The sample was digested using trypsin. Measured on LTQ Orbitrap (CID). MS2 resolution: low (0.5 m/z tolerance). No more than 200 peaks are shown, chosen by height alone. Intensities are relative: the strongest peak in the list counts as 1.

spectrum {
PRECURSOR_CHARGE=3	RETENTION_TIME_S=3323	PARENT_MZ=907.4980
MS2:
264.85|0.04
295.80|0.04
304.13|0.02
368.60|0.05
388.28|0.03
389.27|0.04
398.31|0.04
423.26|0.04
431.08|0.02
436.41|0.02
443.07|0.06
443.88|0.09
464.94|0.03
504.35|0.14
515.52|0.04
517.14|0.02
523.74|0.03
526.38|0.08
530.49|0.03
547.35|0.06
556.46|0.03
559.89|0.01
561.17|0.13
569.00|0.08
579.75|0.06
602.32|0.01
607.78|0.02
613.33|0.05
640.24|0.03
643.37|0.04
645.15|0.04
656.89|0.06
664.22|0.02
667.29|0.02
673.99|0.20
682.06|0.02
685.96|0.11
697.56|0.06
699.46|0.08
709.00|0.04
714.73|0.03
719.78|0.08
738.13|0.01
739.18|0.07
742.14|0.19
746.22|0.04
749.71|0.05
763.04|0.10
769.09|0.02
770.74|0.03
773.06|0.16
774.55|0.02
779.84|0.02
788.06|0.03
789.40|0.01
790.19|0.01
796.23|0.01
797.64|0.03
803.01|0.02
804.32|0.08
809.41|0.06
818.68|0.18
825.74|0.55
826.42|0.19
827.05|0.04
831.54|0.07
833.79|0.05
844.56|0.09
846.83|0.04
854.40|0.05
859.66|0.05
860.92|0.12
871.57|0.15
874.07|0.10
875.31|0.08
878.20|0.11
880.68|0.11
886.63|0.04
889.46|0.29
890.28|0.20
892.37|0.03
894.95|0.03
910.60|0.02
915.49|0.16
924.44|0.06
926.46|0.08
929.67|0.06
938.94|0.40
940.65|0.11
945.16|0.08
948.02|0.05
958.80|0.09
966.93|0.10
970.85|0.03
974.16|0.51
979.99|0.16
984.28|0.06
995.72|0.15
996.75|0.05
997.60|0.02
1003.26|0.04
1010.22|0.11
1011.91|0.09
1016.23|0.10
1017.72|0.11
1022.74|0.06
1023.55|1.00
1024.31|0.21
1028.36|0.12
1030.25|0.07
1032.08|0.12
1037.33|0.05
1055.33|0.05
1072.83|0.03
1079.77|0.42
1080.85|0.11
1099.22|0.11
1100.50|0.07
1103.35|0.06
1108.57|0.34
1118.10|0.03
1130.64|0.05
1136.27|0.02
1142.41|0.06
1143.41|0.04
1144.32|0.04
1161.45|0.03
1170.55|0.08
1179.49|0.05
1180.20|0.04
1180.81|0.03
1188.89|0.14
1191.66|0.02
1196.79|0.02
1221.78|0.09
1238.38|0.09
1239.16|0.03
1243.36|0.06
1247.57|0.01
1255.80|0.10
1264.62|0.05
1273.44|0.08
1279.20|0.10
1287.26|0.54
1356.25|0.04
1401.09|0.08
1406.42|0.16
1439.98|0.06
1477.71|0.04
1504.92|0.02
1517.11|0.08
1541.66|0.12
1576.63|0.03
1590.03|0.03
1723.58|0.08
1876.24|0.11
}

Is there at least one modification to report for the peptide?
Nope.

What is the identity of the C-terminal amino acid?
K, that is, lysine.

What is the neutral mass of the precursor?
Mass (neutral) 2719.472 Da, computed as (m/z − 1.00728) × 3.

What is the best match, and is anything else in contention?
LLPIGYFGSSTGAAAALQSAAVLGDEIK (99%)

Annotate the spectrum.
y5	561.17
y6	673.99
y7	773.06
y9	915.49
y12	1243.36
y21^2+	958.80
y24^2+	1142.41
b7	804.32
b13	1264.62
b15	1406.42
b16	1477.71
b20^2+	938.94
b21^2+	974.16
b27^2+	1287.26

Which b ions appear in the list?
b7, b13, b15, b16, b20, b21 and b27.